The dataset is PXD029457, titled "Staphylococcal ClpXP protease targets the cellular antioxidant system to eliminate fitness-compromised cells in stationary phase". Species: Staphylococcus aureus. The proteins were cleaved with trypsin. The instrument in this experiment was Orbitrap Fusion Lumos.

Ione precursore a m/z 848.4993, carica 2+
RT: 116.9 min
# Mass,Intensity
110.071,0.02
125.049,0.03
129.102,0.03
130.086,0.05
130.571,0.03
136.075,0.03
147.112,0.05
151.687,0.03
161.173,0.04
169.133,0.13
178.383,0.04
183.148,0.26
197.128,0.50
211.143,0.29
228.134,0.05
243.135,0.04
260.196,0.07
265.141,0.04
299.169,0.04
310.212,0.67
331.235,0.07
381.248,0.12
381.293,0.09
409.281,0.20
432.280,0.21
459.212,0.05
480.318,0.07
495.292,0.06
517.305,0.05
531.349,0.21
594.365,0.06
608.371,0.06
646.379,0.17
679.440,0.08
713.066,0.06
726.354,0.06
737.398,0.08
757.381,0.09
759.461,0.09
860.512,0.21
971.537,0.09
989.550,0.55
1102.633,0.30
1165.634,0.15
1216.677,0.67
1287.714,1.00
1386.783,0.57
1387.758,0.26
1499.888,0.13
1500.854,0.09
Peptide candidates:
1. VPIVANLETLDVTALK: firm
Modified residues: none
Monoisotopic mass: 1694.9818 Da
Precursor mass error: +1.3 ppm
Explained intensity: 84%
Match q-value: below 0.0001
Species: Staphylococcus aureus
Labelled peaks:
* 129.10 = y1-H2O
* 130.09 = y1-NH3
* 147.11 = y1
* 169.13 = a2
* 183.15 = int. PI-CO
* 197.13 = b2
* 211.14 = int. PI
* 228.13 = int. NL
* 243.14 = int. LE
* 260.20 = y2
* 299.17 = int. ANL
* 310.21 = b3
* 331.24 = y3
* 381.25 = int. PIVA
* 409.28 = b4
* 432.28 = y4
* 480.32 = b5
* 495.29 = int. PIVAN
* 531.35 = y5
* 594.37 = b6
* 646.38 = y6
* 759.46 = y7
* 860.51 = y8
* 971.54 = y9-H2O
* 989.55 = y9
* 1102.63 = y10
* 1165.63 = b11
* 1216.68 = y11
* 1287.71 = y12
* 1386.78 = y13